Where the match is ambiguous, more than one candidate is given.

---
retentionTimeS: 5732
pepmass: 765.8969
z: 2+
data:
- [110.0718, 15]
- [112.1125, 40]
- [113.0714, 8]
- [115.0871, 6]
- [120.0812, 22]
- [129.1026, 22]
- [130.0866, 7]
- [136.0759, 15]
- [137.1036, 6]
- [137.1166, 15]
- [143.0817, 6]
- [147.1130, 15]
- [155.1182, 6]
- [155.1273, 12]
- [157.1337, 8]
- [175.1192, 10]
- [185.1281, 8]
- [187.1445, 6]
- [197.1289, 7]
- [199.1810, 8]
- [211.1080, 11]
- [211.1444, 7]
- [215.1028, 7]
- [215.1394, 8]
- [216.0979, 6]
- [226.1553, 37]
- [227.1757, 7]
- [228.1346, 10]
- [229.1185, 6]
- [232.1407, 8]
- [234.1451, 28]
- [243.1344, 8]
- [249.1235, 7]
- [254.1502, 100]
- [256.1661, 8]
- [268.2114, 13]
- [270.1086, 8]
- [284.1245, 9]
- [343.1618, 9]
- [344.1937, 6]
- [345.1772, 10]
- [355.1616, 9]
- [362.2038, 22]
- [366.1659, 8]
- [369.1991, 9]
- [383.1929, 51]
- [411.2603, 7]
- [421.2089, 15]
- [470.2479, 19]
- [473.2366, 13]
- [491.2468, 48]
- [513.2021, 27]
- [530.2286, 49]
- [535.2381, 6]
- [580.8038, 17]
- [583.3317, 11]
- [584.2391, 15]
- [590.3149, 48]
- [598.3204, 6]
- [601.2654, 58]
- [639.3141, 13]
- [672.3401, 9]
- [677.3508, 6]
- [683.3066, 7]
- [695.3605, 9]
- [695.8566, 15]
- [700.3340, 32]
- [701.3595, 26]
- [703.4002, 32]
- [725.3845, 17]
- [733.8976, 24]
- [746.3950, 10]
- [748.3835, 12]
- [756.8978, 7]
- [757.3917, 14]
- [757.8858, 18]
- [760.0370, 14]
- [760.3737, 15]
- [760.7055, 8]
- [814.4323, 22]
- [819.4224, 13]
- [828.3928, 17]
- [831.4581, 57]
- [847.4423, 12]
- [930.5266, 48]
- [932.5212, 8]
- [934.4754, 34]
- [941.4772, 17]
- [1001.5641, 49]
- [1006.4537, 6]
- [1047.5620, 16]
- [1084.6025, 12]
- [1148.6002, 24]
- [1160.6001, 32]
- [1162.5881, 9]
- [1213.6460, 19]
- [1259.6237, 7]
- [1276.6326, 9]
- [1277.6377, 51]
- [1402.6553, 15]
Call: (+26.02)-INEM(+15.99)AVQIVEQSK
Probability correct: 45%
Other contenders: anything else 55%
Precursor neutral mass: 1529.779 Da
Labelled peaks: 147.1130 y1, 234.1451 y2, 362.2038 y3, 491.2468 y4, 590.3149 y5, 703.4002 y6, 831.4581 y7, 930.5266 y8, 1001.5641 y9, 1148.6002 y10, 1277.6377 y11, 254.1502 b2, 383.1929 b3, 530.2286 b4, 601.2654 b5, 700.3340 b6, 828.3928 b7, 941.4772 b8, 129.1026 y1-H2O, 130.0866 y1-NH3, 344.1937 y3-H2O, 345.1772 y3-NH3, 473.2366 y4-H2O, 814.4323 y7-NH3, 1084.6025 y10-CH4SO, 1213.6460 y11-CH4SO, 1259.6237 y11-H2O, 366.1659 b3-NH3, 513.2021 b4-NH3, 584.2391 b5-NH3, 683.3066 b6-NH3, 112.1125 a1, 226.1553 a2, 672.3401 a6, 733.8976 precursor-CH4SO^2, 756.8978 precursor-H2O^2, 211.1080 int. VE-H2O, 216.0979 int. QS, 228.1346 int. VQ, 229.1185 int. VE

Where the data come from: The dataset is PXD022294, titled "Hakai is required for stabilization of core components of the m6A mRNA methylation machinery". The sample under study is from Drosophila melanogaster. The sample: strain: S2R+; material: cells; silac mix: Hakai knockdown (heavy) vs lacZ control knockdown (light), forward. enzyme=trypsin. Acquisition details: instrument Q Exactive Plus, fragmentation HCD.